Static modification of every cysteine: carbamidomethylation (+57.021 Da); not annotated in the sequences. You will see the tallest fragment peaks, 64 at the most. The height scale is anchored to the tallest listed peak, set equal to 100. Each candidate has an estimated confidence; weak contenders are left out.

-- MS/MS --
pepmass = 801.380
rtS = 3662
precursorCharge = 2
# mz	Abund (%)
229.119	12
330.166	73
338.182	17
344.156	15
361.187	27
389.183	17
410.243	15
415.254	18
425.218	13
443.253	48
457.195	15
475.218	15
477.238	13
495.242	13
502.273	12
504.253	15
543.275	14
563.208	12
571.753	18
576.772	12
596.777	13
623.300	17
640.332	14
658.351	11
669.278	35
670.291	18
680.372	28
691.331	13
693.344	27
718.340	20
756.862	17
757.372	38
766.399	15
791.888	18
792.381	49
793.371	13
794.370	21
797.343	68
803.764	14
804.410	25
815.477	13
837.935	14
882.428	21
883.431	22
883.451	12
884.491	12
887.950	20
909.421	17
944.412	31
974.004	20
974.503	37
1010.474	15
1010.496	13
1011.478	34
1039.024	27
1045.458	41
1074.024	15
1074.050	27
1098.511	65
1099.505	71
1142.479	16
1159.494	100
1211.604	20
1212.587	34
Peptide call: TDLINTFQEDYSR [confident]
Chemical formula: C69H104N18O26 | Calculated mass: 1600.7369 Da | Explained intensity: 36% | Bond coverage: 8 of 12 | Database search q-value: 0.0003 | Order taken from the database: T1-D2, E9-D10, Y11-R13
Labelled peaks:
b3: 330.166
a4: 415.254
y3: 425.218
b4: 443.253
y9-NH3(2+): 571.753
b6-H2O: 640.332
b6: 658.351
y5: 669.278
y11(2+): 693.344
p-H2O(2+): 792.381
y6: 797.343
y7: 944.412
y8: 1045.458
y9-NH3: 1142.479
y9: 1159.494

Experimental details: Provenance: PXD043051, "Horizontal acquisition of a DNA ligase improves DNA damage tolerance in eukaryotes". The sample is from Adineta vaga. Sample conditions: material: whole animal soluble protein extract. Proteolytic enzyme: trypsin. Data acquired on timsTOF Pro.